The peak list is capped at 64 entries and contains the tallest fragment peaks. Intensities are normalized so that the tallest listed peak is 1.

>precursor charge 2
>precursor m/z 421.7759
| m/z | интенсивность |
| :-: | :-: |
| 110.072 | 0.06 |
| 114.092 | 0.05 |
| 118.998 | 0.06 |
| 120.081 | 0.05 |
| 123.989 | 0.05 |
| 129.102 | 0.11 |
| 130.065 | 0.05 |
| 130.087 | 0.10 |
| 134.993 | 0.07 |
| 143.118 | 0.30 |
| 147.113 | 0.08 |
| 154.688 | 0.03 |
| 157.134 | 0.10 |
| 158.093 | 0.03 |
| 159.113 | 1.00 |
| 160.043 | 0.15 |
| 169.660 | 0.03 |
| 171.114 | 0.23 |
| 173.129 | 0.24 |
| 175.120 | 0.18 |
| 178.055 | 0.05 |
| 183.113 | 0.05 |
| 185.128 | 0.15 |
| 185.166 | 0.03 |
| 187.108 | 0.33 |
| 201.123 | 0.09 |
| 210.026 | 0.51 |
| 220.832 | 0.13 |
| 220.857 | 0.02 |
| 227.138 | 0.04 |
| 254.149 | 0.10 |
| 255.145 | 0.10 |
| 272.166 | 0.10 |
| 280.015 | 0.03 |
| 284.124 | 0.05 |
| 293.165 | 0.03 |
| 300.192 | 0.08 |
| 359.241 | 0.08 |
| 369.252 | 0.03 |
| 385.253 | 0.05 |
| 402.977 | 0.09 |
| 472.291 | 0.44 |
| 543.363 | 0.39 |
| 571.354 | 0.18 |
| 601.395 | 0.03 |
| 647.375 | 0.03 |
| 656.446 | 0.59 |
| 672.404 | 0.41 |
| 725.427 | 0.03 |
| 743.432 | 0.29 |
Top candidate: SVLALAIR (high)
Chemical formula: C38H71N11O10
Calculated monoisotopic mass: 841.5385 Da
Share of listed intensity explained: 36%
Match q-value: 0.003
Neutral mass: 841.537 Da
Stretches of unproven order: S1-V2, A4-L5, A6-I7
Peak assignments: y1 +R = 175.120, y3 +AI = 359.241, y5 +AL = 543.363, y6 +L = 656.446, b2 +SV = 187.108, b3 +L = 300.192, y1-NH3 = 158.093, a2 = 159.113, int. LALA = 369.252

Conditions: The protease here was trypsin. The experiment used Orbitrap Fusion as its mass spectrometer. Fragments with a clear isotope pattern were recalculated as singly charged ions.